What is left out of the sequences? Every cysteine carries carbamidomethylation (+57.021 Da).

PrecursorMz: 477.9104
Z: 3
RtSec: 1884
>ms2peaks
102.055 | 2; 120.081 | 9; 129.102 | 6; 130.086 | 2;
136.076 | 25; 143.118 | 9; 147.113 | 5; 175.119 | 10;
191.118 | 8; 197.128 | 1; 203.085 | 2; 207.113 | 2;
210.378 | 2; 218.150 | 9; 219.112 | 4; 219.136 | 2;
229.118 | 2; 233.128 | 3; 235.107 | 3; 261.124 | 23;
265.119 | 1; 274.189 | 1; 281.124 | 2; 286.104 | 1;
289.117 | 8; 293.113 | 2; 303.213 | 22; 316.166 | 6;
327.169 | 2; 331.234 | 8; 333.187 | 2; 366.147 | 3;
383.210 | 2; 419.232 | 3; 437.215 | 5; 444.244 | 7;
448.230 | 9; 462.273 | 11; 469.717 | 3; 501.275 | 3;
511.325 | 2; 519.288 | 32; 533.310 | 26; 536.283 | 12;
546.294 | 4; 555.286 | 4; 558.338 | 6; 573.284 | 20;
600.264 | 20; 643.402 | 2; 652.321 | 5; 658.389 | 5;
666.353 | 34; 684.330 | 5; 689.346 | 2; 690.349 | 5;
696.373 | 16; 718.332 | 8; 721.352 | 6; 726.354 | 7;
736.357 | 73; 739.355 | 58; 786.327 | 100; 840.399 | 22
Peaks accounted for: [(147.113, "y1 +K"), (218.150, "y2 +A"), (331.234, "y3 +L"), (462.273, "y4 +M"), (533.310, "y5 +A"), (696.373, "y6 +Y"), (652.321, "y11++"), (444.244, "b4"), (573.284, "b5 +E"), (736.357, "b6 +Y"), (129.102, "y1-H2O"), (130.086, "y1-NH3"), (327.169, "b3-H2O"), (316.166, "int(AML)"), (366.147, "int(YAM)"), (102.055, "imm. E"), (136.076, "imm. Y")]
Call: KSEVEYYAMLAK
Conf.: 0.99
Modified residues: none; Elemental formula: C65H102N14O20S; Calculated monoisotopic mass: 1430.7116 Da; Intensity explained: 32%; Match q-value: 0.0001; From protein: Ribosomal protein eL8/eL30/eS12/Gadd45 domain-containing protein (CHLRE_10g420750v5, A8ICT1); Residues: 58-69; Protein's organism: Chlamydomonas reinhardtii; Measured neutral mass: 1430.709 Da; Order not fixed by the main ion series: S2-V4

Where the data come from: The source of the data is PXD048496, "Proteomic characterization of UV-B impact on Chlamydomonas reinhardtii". Sample source (organism): Chlamydomonas reinhardtii. Recorded for this sample: material: cells, membrane-enriched pellet; treatment: control (UV-B blocked); time: 16 h; medium: High Salt Medium. The peptides come from proteins digested with trypsin. Spectra from Q Exactive HF.